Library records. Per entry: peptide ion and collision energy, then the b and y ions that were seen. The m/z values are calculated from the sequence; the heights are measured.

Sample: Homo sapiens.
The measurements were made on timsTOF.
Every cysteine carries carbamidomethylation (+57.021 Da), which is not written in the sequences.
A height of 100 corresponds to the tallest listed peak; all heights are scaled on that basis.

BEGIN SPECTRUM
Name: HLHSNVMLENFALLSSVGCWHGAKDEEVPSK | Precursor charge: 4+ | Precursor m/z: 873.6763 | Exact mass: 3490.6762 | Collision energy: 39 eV
Peak m/z,int,ion
993.473,100,y18^2+
559.309,98,y5
688.351,82,y6
1050.015,82,y19^2+
931.473,74,y8
1059.532,55,y10
1281.112,55,b23^2+
688.353,44,b6
932.477,42,b8
810.422,23,b14^2+
1245.594,7,b22^2+
END SPECTRUM

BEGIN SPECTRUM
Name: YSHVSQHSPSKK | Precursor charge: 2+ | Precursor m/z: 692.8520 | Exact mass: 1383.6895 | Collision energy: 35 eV
Peak m/z,int,ion
459.293,100,y4
898.474,89,y8
388.162,83,b3
926.411,76,b8
487.230,69,b4
546.325,69,y5
683.383,62,y6
997.543,47,y9
574.262,46,b5
702.321,34,b6
1023.464,32,b9
839.379,31,b7
END SPECTRUM

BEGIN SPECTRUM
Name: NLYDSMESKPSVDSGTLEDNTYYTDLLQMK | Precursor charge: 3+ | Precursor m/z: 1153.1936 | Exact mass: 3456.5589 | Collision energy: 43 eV
Peak m/z,int,ion
506.225,100,b4
1195.557,81,y21^2+
977.441,74,b18^2+
1103.515,65,y19^2+
1053.980,65,y18^2+
1526.684,64,b27^2+
952.951,61,y16^2+
1147.031,54,y20^2+
747.407,51,y6
724.297,46,b6
406.212,43,y3
940.372,42,b8
848.455,40,y7
1259.604,35,y22^2+
632.380,33,y5
1633.741,33,y13
1303.120,31,y23^2+
853.340,31,b7
1068.467,15,b9
1011.518,7,y8
END SPECTRUM

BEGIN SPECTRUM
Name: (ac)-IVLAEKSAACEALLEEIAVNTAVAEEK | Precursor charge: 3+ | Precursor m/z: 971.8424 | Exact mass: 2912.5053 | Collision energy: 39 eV
Peak m/z,int,ion
994.996,100,y18^2+
607.808,79,b11^2+
814.941,58,y15^2+
643.326,58,b12^2+
960.500,57,y9
914.981,51,y17^2+
850.459,48,y16^2+
1214.609,34,b11
1285.646,30,b12
1628.874,18,y15
END SPECTRUM

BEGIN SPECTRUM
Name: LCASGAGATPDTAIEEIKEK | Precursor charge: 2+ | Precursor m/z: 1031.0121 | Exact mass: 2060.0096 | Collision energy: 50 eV
Peak m/z,int,ion
1060.589,100,y9
560.250,91,b6
1373.716,78,y12
1175.615,60,y10
274.122,59,b2
789.356,38,b9
1272.668,28,y11
775.420,27,y6
END SPECTRUM

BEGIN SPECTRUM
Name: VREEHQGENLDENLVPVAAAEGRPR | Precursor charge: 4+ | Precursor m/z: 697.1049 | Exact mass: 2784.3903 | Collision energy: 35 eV
Peak m/z,int,ion
512.288,100,y10^2+
797.421,71,y15^2+
675.386,71,y13^2+
390.193,69,b6^2+
654.302,66,b11^2+
463.762,54,y9^2+
739.907,53,y14^2+
910.984,52,y17^2+
414.228,50,y8^2+
418.704,50,b7^2+
881.921,45,b15^2+
561.823,43,y11^2+
853.963,43,y16^2+
775.845,40,b13^2+
836.401,37,b7
540.247,36,b9^2+
618.365,36,y12^2+
483.225,31,b8^2+
1023.569,29,y10
827.448,27,y8
1004.016,27,y19^2+
596.789,26,b10^2+
651.321,25,b5
779.379,23,b6
718.824,20,b12^2+
832.387,20,b14^2+
965.444,18,b8
926.517,18,y9
685.374,17,y6
756.411,14,y7
514.262,14,b4
614.337,11,y5
485.294,5,y4
END SPECTRUM

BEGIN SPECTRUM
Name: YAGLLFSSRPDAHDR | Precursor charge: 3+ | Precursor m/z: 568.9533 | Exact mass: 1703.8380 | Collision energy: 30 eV
Peak m/z,int,ion
771.395,100,y14^2+
735.876,78,y13^2+
650.823,69,y11^2+
520.747,67,y9^2+
707.365,46,y12^2+
477.231,40,y8^2+
292.129,32,b3
708.357,29,b13^2+
594.281,21,y10^2+
498.242,16,y4
710.322,15,y6
613.269,13,y5
END SPECTRUM

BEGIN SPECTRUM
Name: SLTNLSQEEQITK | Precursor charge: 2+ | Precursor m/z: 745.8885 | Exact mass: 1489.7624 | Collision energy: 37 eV
Peak m/z,int,ion
747.388,100,y6
489.303,99,y4
416.214,88,b4
302.171,87,b3
361.245,81,y3
873.431,81,b8
1075.563,80,y9
616.330,76,b6
962.479,75,y8
875.447,73,y7
1189.606,27,y10
END SPECTRUM

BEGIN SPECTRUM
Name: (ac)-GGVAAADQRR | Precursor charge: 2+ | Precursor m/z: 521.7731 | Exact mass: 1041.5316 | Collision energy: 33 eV
Peak m/z,int,ion
574.306,100,y4
787.417,50,y7
327.166,45,b4
256.129,29,b3
716.380,21,y6
645.343,19,y5
398.203,18,b5
469.241,11,b6
END SPECTRUM

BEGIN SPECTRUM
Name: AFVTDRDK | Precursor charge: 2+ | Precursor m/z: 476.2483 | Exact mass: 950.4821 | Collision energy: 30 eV
Peak m/z,int,ion
634.315,100,y5
733.384,38,y6
533.268,29,y4
418.241,28,y3
534.256,24,b5
880.452,6,y7
805.384,2,b7
END SPECTRUM

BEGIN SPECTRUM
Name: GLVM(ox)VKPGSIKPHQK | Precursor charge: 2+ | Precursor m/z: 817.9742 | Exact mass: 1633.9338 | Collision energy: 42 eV
Peak m/z,int,ion
516.285,100,b5
509.283,85,y4
991.568,76,y9
885.486,75,b9
417.217,73,b4
1126.665,69,b11
275.171,55,y2
750.462,54,y6
637.378,38,y5
644.380,36,b6
1119.663,34,y10
1218.732,31,y11
END SPECTRUM

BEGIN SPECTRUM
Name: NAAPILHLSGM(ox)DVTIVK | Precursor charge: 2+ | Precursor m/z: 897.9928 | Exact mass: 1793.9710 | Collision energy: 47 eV
Peak m/z,int,ion
830.488,100,b8
467.261,94,b5
257.124,83,b3
974.542,61,b10
559.381,60,y5
1236.604,56,b12
1436.720,52,b14
717.404,51,b7
965.497,27,y9
1215.640,27,y11
1078.581,26,y10
END SPECTRUM

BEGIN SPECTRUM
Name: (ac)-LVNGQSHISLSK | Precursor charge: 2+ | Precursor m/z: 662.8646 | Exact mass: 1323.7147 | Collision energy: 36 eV
Peak m/z,int,ion
434.261,100,y4
891.468,86,b8
978.500,48,b9
899.495,47,y8
347.229,45,y3
1091.584,43,b10
234.145,33,y2
1178.616,15,b11
END SPECTRUM

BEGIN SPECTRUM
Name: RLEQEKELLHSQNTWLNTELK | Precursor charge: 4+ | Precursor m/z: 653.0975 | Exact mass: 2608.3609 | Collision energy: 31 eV
Peak m/z,int,ion
903.493,100,y7
717.414,93,y6
513.783,90,b8^2+
682.370,88,b11^2+
638.854,87,b10^2+
656.336,84,b5
848.954,78,y14^2+
570.325,73,b9^2+
946.984,72,b15^2+
604.330,63,y5
1004.541,61,y8
746.399,60,b12^2+
457.241,58,b7^2+
527.294,58,b4
913.476,55,y15^2+
1139.642,49,b9
853.945,46,b14^2+
913.474,44,b7
399.235,43,b3
1363.733,43,b11
1060.548,43,b17^2+
1003.526,42,b16^2+
1042.045,39,y17^2+
784.431,35,b6
803.421,34,b13^2+
490.287,25,y4
1276.701,20,b10
1118.584,8,y9
END SPECTRUM